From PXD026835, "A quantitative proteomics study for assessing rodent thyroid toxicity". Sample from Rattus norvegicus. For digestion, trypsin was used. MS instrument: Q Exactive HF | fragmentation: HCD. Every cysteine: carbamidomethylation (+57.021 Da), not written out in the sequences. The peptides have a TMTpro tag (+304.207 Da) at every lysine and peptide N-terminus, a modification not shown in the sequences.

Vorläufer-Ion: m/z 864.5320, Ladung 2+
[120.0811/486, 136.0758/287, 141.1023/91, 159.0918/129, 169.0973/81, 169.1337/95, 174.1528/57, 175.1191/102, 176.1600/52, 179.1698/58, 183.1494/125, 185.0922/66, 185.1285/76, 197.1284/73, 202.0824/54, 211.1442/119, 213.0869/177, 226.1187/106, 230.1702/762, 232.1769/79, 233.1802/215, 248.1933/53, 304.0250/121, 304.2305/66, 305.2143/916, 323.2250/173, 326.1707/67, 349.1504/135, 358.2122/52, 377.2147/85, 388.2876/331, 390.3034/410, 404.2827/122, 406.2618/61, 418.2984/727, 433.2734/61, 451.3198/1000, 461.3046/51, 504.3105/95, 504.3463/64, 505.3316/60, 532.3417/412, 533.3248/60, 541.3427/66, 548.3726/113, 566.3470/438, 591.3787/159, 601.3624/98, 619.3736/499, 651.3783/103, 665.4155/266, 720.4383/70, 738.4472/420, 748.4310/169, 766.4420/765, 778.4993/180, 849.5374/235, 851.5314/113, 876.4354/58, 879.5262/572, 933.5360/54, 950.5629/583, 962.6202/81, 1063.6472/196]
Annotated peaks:
  451.3198 y1 +K
  566.3470 y2 +D
  665.4155 y3 +V
  778.4993 y4 +L
  849.5374 y5 +A
  962.6202 y6 +I
  418.2984 b1 +L
  532.3417 b2 +N
  619.3736 b3 +S
  766.4420 b4 +F
  879.5262 b5 +I
  950.5629 b6 +A
  1063.6472 b7 +L
  601.3624 b3-H2O
  748.4310 b4-H2O
  933.5360 b6-NH3
  390.3034 a1
  504.3463 a2
  591.3787 a3
  738.4472 a4
  851.5314 a5
  185.1285 internal IA
  202.0824 internal NS
  349.1504 internal NSF
  120.0811 imm F
  305.2143 whole tag
Proposed peptides:
#1 LNSFIALVDK (99%)
Chemical formula: C68[13C]14H136N14[15N]4O21
Monoisotopic mass: 1727.0479 Da
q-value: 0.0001
Neutral mass: 1727.049 Da